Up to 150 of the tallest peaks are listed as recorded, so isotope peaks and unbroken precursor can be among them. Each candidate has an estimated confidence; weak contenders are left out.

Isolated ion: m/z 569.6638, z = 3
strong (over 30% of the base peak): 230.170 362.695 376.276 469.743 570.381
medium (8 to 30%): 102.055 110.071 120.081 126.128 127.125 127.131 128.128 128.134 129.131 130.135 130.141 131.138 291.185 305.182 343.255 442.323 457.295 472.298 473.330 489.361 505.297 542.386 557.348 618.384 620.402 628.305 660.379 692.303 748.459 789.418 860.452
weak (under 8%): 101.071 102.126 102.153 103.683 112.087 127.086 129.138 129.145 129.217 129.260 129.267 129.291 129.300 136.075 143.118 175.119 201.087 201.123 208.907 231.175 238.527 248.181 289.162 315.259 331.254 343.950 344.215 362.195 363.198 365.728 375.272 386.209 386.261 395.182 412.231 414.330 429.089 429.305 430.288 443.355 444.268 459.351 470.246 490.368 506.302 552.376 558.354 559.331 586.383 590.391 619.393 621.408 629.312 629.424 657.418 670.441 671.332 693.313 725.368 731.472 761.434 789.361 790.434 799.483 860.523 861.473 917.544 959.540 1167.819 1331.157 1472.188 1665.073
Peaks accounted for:
whole tag: 230.170
y1: 376.276
b5: 789.418
tag reporter: 130.141
tag reporter: 126.128
tag reporter: 130.135
y2: 489.361
tag reporter: 128.128
b6: 860.452
tag reporter: 128.134
tag reporter: 131.138
tag reporter: 127.125
tag reporter: 127.131
tag reporter: 129.131
imm E: 102.055
y3: 620.402
y4: 748.459
b4: 660.379
b3: 559.331
imm Q: 101.071
y3 iso1: 621.408
y2 iso1: 490.368
b2: 430.288
tag reporter: 129.145
tag reporter: 129.138
whole tag iso1: 231.175
Candidate peptides:
  [+229.1629]-TVETEAVQMLK[+229.1629]: secure, 99%
Mods: a TMT 6/10/11-plex tag on the N-terminus and a TMT 6/10/11-plex tag on K11
Formula: C69[13C]8H133N15[15N]2O23S
Calculated mass: 1705.9690 Da
Error: +0.3 ppm
Bonds covered: 9 of 10
Protein match: Serine/threonine-protein phosphatase 2A 56 kDa regulatory subunit (Ppp2r5d, A0A8I6A6K6)
Protein positions: 619-629
Taxon: Rattus norvegicus
Stretches of unproven order: T1-V2

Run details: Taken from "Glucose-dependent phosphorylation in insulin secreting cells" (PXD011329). This sample is of Rattus norvegicus origin. Sample conditions: strain: INS-1E; material: cell lysate; medium: Krebs-Ringer bicarbonate HEPES buffer; multiplexed conditions: high glucose 16.7 mM and low glucose 2.5 mM at 5, 30 and 60 min. enzyme=trypsin. The peptides were measured on LTQ Orbitrap Elite.